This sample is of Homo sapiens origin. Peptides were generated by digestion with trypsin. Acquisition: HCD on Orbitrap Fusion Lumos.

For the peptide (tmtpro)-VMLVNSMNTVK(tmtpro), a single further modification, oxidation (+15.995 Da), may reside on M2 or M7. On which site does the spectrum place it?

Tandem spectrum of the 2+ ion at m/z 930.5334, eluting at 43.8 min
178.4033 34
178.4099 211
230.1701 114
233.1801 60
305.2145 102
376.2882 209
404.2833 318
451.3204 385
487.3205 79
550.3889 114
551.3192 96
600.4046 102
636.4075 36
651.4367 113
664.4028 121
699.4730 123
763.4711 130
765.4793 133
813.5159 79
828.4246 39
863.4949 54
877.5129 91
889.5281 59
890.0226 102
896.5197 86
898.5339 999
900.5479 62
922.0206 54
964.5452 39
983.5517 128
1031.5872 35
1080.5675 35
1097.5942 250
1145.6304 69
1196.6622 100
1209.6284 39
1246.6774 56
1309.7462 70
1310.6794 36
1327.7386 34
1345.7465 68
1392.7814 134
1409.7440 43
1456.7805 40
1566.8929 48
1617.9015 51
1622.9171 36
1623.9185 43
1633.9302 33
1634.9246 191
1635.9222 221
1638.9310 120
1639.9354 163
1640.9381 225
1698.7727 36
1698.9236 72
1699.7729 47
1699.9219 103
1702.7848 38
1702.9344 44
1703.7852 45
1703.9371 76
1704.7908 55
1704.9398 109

A modification at M2 accounts for b4+ at 763.4711, y6+ at 983.5517 and y7+ at 1097.5942, whereas one at M7 does not. Result: site M2, (tmtpro)-VM(ox)LVNSMNTVK(tmtpro).

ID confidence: confident
Assignments: {"451.32": "y1+", "550.39": "y2+", "651.44": "y3+", "765.48": "y4+", "896.52": "y5+", "983.55": "y6+", "1097.59": "y7+", "1196.66": "y8+", "1309.75": "y9+", "1456.78": "y10+", "404.28": "b1+", "551.32": "b2+", "664.40": "b3+", "763.47": "b4+", "877.51": "b5+", "964.55": "b6+", "1209.63": "b8+", "1310.68": "b9+", "1409.74": "b10+", "1080.57": "y7-NH3+", "1392.78": "y10-CH4SO+", "487.32": "b2-CH4SO+", "600.40": "b3-CH4SO+", "699.47": "b4-CH4SO+", "813.52": "b5-CH4SO+", "900.55": "b6-CH4SO+", "1031.59": "b7-CH4SO+", "1145.63": "b8-CH4SO+", "1246.68": "b9-CH4SO+", "1345.75": "b10-CH4SO+", "376.29": "a1+", "636.41": "a3+", "898.53": "precursor-CH4SO++", "922.02": "precursor-NH3++", "305.21": "intact tag"}